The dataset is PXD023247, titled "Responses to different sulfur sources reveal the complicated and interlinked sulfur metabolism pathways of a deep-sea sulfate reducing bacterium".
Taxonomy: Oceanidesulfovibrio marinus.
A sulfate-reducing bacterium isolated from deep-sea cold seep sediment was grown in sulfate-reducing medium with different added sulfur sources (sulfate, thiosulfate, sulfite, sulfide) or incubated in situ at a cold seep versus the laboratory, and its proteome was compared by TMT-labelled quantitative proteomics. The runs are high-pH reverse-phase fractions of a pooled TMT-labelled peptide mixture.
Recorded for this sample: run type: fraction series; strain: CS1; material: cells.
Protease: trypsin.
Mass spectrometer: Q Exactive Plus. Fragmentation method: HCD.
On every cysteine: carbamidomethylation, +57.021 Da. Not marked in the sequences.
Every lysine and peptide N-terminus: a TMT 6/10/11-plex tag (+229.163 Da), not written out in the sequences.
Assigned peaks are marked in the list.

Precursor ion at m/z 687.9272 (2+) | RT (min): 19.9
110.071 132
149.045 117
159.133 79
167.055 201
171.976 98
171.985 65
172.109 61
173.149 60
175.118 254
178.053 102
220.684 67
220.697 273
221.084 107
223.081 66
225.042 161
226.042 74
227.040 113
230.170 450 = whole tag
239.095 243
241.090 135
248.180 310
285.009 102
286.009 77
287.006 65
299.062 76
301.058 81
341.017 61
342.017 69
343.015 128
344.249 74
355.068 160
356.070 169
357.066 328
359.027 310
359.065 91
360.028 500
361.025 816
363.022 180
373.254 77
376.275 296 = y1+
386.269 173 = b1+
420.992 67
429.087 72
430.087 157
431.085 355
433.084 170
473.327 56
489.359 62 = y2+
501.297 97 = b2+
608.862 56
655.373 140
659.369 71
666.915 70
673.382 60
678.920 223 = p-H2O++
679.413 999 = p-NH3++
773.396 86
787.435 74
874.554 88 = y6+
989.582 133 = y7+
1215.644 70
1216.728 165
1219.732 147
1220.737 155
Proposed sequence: RDISANIK - 0.95
Modified residues: only the fixed ones
Monoisotopic mass: 1373.8396 Da
Precursor mass error: +0.1 ppm
Intensity explained: 24%
Backbone bonds with an ion: 4 of 7